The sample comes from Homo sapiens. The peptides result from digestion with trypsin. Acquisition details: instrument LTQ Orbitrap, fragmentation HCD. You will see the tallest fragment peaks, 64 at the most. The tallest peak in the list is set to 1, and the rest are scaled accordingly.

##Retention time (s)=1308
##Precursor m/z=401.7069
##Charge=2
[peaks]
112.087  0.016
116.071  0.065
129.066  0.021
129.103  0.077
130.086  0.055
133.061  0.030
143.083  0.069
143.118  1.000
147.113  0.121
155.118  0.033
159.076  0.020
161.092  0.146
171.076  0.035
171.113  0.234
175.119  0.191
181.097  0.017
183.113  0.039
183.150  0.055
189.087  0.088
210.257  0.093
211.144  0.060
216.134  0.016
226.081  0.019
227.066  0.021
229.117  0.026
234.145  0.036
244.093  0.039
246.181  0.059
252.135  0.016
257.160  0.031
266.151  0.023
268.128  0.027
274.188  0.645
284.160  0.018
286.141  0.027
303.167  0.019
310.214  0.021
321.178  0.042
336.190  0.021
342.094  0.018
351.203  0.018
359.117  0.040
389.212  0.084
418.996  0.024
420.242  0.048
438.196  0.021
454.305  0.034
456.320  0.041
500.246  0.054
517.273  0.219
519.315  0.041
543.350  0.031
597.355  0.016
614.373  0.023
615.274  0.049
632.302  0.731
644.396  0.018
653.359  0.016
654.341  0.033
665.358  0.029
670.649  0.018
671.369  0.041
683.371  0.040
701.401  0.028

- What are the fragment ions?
  175.119,y1 +R
274.188,y2 +V
389.212,y3 +D
517.273,y4 +Q
632.302,y5 +D
171.113,b2 +GL
286.141,b3 +D
257.160,y2-NH3
500.246,y4-NH3
615.274,y5-NH3
268.128,b3-H2O
143.118,a2
229.117,internal-LD
244.093,internal-DQ
359.117,internal-DQD
112.087,imm R-NH3

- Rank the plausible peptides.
  GLDQDVR
Probability: 99%